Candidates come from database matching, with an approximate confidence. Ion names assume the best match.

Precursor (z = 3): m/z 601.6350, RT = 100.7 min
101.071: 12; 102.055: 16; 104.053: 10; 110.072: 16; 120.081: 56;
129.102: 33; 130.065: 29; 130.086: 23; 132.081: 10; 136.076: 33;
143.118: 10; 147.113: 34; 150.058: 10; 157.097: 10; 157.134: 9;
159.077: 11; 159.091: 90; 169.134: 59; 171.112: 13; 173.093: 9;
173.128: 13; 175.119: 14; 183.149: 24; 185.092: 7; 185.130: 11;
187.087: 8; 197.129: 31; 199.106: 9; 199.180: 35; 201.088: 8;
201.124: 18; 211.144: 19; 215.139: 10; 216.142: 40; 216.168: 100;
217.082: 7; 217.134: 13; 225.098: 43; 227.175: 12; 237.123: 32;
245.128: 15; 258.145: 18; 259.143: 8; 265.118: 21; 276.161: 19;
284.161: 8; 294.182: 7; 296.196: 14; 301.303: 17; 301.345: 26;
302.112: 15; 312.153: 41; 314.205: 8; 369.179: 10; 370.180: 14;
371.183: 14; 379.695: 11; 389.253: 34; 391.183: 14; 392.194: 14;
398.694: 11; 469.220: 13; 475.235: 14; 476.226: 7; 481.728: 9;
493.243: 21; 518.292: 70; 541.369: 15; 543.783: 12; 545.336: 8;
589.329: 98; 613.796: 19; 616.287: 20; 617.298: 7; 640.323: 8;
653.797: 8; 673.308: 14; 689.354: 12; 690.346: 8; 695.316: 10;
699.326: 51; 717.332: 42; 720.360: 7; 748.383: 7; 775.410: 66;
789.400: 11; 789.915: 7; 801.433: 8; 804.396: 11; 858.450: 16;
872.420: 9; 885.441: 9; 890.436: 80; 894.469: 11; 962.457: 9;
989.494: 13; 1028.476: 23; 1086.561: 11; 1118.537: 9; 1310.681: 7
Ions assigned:
* 102.055 = immonium E
* 110.072 = immonium H
* 120.081 = immonium F
* 159.091 = immonium W
* 175.119 = y1+
* 225.098 = b2+
* 259.143 = y2-NH3+
* 312.153 = PVD internal
* 379.695 = y6-NH3++
* 389.253 = y3+
* 392.194 = PFF internal
* 398.694 = b7-H2O++
* 469.220 = b4+
* 493.243 = PFFT internal
* 518.292 = y4+
* 543.783 = y9++
* 589.329 = y5+
* 616.287 = b5+
* 699.326 = b6-H2O+
* 717.332 = b6+
* 775.410 = y6+
* 872.420 = y7-H2O+
* 890.436 = y7+
* 989.494 = y8+
* 1028.476 = b9+
* 1086.561 = y9+
Putative IDs: {"SHPFFTPVDWAELTR": "secure, 99%"}
Mods: none
Chemical formula: C85H119N21O23
Explained intensity: 43%
Bonds covered: 11 of 14
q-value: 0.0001
Precursor neutral mass: 1801.883 Da

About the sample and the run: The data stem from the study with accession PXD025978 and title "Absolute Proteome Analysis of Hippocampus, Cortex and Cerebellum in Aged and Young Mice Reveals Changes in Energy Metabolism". The sample derives from Mus musculus. The digest was prepared with trypsin. Setup: Q Exactive HF, HCD.